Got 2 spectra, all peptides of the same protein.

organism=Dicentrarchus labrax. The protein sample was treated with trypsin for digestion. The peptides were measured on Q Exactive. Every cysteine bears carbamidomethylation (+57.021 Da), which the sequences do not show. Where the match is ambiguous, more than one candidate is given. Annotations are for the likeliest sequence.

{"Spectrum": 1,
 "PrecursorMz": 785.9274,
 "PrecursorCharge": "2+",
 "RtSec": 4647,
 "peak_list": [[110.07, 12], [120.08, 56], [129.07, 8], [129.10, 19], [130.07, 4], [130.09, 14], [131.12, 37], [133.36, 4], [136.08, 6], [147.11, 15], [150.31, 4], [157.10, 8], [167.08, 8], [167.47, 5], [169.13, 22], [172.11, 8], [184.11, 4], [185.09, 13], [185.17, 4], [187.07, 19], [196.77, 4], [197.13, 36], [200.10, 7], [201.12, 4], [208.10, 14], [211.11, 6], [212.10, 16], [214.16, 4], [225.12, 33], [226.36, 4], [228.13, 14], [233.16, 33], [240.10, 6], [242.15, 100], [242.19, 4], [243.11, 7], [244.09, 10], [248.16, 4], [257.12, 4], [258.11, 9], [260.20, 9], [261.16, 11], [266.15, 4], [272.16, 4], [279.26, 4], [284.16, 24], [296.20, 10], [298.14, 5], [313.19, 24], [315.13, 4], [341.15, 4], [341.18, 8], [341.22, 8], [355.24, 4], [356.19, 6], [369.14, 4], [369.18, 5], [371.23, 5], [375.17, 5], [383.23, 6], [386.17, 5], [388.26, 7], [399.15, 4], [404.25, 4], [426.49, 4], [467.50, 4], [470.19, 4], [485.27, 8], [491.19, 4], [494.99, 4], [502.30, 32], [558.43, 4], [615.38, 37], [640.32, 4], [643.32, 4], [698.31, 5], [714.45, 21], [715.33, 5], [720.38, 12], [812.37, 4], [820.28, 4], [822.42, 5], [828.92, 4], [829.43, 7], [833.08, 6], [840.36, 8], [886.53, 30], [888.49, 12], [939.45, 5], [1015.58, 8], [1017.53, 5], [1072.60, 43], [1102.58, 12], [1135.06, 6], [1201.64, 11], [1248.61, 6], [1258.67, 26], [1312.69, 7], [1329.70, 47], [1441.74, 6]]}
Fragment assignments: y1 +K = 147.11; y2 +L = 260.20; y3 +Q = 388.26; y4 +N = 502.30; y5 +L = 615.38; y6 +V = 714.45; y8 +TA = 886.53; y9 +E = 1015.58; y10 +G = 1072.60; y11 +E = 1201.64; y12 +G = 1258.67; y13 +A = 1329.70; b2 +IQ = 242.15; b3 +A = 313.19; y1-H2O = 129.10; y1-NH3 = 130.09; y2-H2O = 242.19; y3-NH3 = 371.23; y4-NH3 = 485.27; y14-H2O^2 = 720.38; b2-NH3 = 225.12; b10-NH3 = 939.45; a2 = 214.16; int AG = 129.07; int QA-CO = 172.11; int GE = 187.07; int QA = 200.10; int LN = 228.13; int AGE-H2O = 240.10; int NQ = 243.11; int GEG = 244.09; int QAG = 257.12; int AGE = 258.11; int TAV = 272.16; int AGEG = 315.13; int LNQ = 356.19; int QAGE = 386.17
Putative IDs:
1) IQAGEGETAVLNQLK [0.99]

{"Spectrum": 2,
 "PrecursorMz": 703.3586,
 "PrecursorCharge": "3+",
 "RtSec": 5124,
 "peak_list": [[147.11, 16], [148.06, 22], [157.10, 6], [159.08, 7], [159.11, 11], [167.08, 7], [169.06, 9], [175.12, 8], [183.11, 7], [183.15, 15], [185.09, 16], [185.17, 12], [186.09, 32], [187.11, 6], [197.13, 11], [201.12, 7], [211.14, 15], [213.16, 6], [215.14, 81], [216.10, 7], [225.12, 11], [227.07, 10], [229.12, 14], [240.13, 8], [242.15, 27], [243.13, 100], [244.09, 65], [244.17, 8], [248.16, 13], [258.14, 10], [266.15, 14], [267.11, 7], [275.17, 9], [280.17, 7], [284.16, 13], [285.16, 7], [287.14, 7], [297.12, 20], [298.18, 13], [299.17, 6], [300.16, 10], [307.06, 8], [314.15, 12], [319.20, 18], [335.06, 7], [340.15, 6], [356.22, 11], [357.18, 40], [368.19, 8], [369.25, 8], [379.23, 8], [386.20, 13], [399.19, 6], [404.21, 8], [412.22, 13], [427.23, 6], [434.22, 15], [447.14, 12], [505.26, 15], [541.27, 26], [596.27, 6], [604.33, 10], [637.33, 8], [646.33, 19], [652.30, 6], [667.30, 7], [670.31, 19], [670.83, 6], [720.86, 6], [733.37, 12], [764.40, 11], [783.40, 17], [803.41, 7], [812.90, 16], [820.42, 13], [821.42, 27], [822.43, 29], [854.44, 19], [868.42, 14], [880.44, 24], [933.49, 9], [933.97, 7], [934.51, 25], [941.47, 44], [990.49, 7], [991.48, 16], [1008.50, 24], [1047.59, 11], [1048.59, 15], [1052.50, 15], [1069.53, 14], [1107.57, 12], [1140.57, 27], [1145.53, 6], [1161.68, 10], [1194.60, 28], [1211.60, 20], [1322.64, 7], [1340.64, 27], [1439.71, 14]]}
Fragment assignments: y1 +K = 147.11; y2 +Q = 275.17; y3 +E = 404.21; y4 +H = 541.27; y5 +E = 670.31; y6 +L = 783.40; y7 +A = 854.44; y8 +S = 941.47; y9 +Q = 1069.53; y10 +A = 1140.57; y11 +A = 1211.60; y12 +E = 1340.64; y12^2 = 670.83; y13 +V = 1439.71; y15^2 +GQ = 812.90; b2 +LE = 243.13; b3 +L = 356.22; y2-NH3 = 258.14; y3-H2O = 386.20; y5-H2O = 652.30; y9-NH3 = 1052.50; y12-H2O = 1322.64; y16-NH3^2 = 868.42; b2-H2O = 225.12; b8-NH3 = 880.44; a2 = 215.14; int GQV = 285.16; int AQS = 287.14; int LQG = 299.17; int VEA = 300.16; int QGQ = 314.15; int QVE = 357.18; int LQGQ = 427.23
Putative IDs:
1) LELQGQVEAAQSALEHEQK [0.99]

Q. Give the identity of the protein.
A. Early endosome antigen 1 (eea1, A0A8C4NWS6).

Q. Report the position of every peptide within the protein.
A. IQAGEGETAVLNQLK (542-556), LELQGQVEAAQSALEHEQK (1162-1180).

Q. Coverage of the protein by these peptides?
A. They cover 2% of the protein, 34 of its 1400 residues.